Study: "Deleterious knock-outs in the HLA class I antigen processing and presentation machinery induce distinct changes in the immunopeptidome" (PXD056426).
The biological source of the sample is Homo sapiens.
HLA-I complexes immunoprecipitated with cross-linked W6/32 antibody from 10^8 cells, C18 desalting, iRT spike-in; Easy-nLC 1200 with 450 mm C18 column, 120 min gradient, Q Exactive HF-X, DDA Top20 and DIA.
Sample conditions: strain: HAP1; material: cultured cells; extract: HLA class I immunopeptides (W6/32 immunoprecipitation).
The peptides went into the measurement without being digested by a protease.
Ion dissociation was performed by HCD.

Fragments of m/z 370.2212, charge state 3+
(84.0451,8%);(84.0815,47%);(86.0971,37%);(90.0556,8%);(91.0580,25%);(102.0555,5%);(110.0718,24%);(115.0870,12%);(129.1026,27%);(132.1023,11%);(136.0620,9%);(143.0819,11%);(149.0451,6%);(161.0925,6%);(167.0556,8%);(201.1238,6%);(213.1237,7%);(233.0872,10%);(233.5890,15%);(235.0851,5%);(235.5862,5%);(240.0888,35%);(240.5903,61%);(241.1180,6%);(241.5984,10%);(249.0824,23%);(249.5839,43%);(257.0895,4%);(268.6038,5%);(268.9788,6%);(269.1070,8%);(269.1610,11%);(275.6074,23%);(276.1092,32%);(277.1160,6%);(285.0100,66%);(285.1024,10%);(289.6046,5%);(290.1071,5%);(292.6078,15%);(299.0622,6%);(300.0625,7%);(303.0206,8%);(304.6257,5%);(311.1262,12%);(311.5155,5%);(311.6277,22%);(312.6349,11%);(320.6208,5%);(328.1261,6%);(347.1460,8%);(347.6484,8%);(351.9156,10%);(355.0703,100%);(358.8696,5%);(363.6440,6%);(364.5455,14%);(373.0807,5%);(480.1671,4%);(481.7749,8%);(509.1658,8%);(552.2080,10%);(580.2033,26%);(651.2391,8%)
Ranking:
1) KEVKQNIHL [80%]
2) none of these [20%]
Fragment annotation:
* 132.1023 = y1 +L
* 269.1610 = y2 +H
* 481.7749 = y8-H2O++
* 241.1180 = b2-NH3
* 364.5455 = parent-NH3+++
* 84.0451 = immonium E-H2O
* 84.0815 = immonium K-NH3
* 86.0971 = immonium L/I
* 102.0555 = immonium E
* 110.0718 = immonium H